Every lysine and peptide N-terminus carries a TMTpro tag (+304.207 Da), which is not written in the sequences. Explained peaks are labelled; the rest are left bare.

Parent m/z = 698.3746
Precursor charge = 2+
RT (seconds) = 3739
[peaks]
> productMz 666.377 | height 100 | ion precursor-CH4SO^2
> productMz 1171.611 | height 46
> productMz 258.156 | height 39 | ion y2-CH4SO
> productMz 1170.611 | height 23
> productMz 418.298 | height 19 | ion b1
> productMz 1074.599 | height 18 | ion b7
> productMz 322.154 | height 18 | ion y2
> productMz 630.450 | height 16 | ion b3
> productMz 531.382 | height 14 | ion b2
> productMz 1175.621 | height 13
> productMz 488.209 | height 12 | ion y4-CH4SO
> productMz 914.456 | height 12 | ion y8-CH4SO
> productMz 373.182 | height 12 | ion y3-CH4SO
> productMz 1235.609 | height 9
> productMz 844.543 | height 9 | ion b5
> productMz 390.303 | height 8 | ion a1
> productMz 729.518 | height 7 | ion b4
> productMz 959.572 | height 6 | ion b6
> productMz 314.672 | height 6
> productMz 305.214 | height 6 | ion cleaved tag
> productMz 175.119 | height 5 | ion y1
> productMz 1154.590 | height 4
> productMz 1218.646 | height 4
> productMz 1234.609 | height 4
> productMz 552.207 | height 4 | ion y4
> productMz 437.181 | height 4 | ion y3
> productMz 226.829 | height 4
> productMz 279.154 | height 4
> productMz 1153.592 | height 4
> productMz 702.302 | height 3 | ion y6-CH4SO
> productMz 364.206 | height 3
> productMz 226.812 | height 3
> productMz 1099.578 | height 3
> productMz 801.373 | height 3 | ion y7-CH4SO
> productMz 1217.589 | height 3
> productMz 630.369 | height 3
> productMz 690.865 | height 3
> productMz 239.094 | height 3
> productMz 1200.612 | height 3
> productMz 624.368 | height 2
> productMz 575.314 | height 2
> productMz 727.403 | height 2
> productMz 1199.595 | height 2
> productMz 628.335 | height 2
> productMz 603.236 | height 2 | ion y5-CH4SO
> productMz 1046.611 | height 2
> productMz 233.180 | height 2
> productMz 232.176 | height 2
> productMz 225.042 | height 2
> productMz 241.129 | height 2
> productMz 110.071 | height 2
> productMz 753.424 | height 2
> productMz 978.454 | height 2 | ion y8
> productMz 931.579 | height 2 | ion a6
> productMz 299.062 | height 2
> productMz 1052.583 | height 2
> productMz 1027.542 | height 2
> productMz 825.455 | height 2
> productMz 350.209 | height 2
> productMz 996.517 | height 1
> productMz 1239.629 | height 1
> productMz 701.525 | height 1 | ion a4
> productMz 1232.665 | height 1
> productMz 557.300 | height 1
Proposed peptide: ILVVDDDM(ox)R (prob. 99%)
PTMs: oxidation on M8
Formula: C53[13C]7H103N13[15N]2O20S
Calculated monoisotopic mass: 1394.7400 Da
Error: -3.8 ppm
Bonds covered: 8 of 8
Observed mass: 1394.735 Da
Residues the ladder does not order: none
Likely co-fragmented peptide: HDAVLEAGGLHIIGTER, charge 3, m/z 698.05; its peaks: 557.300 b2; 575.314 y5; 628.335 b3; 727.403 b4; 825.455 y7; 1052.583 y10

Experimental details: The digesting enzyme was trypsin. These spectra were measured on Orbitrap Fusion Lumos.